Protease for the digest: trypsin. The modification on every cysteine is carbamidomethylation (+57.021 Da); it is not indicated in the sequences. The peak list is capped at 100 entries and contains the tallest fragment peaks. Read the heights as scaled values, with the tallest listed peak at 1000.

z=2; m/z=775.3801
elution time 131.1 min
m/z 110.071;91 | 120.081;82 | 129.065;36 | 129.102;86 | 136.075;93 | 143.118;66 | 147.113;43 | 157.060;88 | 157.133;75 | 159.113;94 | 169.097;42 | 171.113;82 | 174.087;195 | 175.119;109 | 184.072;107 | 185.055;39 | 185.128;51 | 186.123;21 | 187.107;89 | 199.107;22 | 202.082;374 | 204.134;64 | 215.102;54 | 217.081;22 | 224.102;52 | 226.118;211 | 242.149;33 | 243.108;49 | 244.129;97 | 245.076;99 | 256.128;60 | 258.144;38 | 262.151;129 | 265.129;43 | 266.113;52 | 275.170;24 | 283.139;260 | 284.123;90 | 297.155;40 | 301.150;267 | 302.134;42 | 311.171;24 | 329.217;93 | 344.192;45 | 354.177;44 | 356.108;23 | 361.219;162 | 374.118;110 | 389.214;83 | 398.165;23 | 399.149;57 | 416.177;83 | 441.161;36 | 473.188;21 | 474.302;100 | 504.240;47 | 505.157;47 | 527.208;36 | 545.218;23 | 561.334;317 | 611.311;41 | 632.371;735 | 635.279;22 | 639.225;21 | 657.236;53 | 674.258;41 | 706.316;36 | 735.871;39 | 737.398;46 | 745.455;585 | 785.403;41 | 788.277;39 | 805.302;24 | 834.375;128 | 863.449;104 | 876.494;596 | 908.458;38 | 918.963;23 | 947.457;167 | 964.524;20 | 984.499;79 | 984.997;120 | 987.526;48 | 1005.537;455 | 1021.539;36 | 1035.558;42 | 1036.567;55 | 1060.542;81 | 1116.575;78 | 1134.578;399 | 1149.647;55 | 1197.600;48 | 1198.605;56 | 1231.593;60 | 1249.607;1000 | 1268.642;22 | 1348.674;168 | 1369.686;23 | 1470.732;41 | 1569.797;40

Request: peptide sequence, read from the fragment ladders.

The precursor, m/z 775.3801 with charge state 2+, has neutral mass 1548.746 Da.

From a start of water plus a proton (19.018), the y ions read from the C-terminal end:
y1 175.119: +156.101 = R
y2 262.151: +87.032 = S
y3 361.219: +99.068 = V
y4 474.302: +113.083 = L/I
y5 561.334: +87.032 = S
y6 632.371: +71.037 = A
y7 745.455: +113.084 = L/I
y8 876.494: +131.039 = M
y9 1005.537: +129.043 = E
y10 1134.578: +129.041 = E
y11 1249.607: +115.029 = D
y12 1348.674: +99.067 = V
From the final y ion to the whole peptide (MH+): 201.08 = a gap that may be N + S (this step gives no order)

b series, read from the N-terminus, starting from a proton (1.007):
b2 202.082: +201.075 = a gap that may be N + S (this step gives no order)
b3 301.150: +99.068 = V
b4 416.177: +115.027 = D
b5 545.218: +129.041 = E
b6 674.258: +129.040 = E
b7 805.302: +131.044 = M

Together the steps give <201.075>VDEEMLASLVSR, with each open stretch written as its mass. Leu and Ile weigh the same, so both are written L.

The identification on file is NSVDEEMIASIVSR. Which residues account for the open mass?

Gap 201.075 -> NS (201.075)
Whole peptide: calculated 1548.745 Da, measured 1548.746.

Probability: 0.99
Assignments: {"157.133": "internal-IA-CO", "159.113": "internal-SV-CO", "169.097": "internal-SV-H2O", "174.087": "a2+", "175.119": "y1+", "184.072": "b2-H2O+", "185.055": "b2-NH3+", "185.128": "internal-IA", "187.107": "internal-SV", "202.082": "b2+", "215.102": "internal-VD", "217.081": "internal-DE-CO", "245.076": "internal-DE", "262.151": "y2+", "283.139": "b3-H2O+", "284.123": "b3-NH3+", "301.150": "b3+", "302.134": "internal-SVD", "344.192": "y3-NH3+", "356.108": "internal-DEE-H2O", "361.219": "y3+", "374.118": "internal-DEE", "398.165": "b4-H2O+", "399.149": "b4-NH3+", "416.177": "b4+", "473.188": "internal-VDEE", "474.302": "y4+", "505.157": "internal-DEEM", "527.208": "b5-H2O+", "545.218": "b5+", "561.334": "y5+", "632.371": "y6+", "657.236": "b6-NH3+", "674.258": "b6+", "745.455": "y7+", "788.277": "b7-NH3+", "805.302": "b7+", "876.494": "y8+", "987.526": "y9-H2O+", "1005.537": "y9+", "1116.575": "y10-H2O+", "1134.578": "y10+", "1231.593": "y11-H2O+", "1249.607": "y11+", "1348.674": "y12+"}